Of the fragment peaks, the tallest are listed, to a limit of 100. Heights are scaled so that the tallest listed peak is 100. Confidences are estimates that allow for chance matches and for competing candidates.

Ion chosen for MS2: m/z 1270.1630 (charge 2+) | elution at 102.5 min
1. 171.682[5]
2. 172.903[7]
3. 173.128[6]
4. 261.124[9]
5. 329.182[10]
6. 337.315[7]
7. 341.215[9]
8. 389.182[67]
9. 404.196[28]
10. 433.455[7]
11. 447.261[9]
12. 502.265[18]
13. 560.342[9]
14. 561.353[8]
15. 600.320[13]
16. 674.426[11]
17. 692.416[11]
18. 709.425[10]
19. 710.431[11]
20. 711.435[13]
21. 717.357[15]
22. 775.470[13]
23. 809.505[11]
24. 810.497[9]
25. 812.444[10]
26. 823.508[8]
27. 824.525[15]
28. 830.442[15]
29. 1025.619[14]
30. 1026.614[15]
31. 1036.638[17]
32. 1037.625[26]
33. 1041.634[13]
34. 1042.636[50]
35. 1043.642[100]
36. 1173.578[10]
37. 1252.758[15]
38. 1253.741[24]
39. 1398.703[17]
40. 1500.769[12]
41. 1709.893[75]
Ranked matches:
#1 SIQPYQIPITGPAAVTSQSPVPC[Carbamidomethyl]K (very likely)
Modifications: carbamidomethylation on C23 | Mass error: -1.5 ppm | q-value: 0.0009 | Taxon: Homo sapiens | Residues whose order the peaks leave open: S1-Q3, P4-Q6, P8-T10, G11-S19, P20-V21, P22-K24
Peak identities: 173.128 a2+ | 329.182 b3+ | 389.182 internal QPY | 404.196 y3+ | 502.265 internal IQPY | 600.320 y5+ | 717.357 b6+ | 830.442 b7+ | 1398.703 y14+ | 1709.893 y17+

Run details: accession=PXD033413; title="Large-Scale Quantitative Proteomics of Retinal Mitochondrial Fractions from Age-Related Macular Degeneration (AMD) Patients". Organism: Homo sapiens. Conditions of this sample: material: retinal pigment epithelium, organelle-enriched fraction; clinical group: early AMD (Minnesota Grading System stage 2). The digesting enzyme was trypsin. Instrument for these spectra: Orbitrap Fusion Lumos.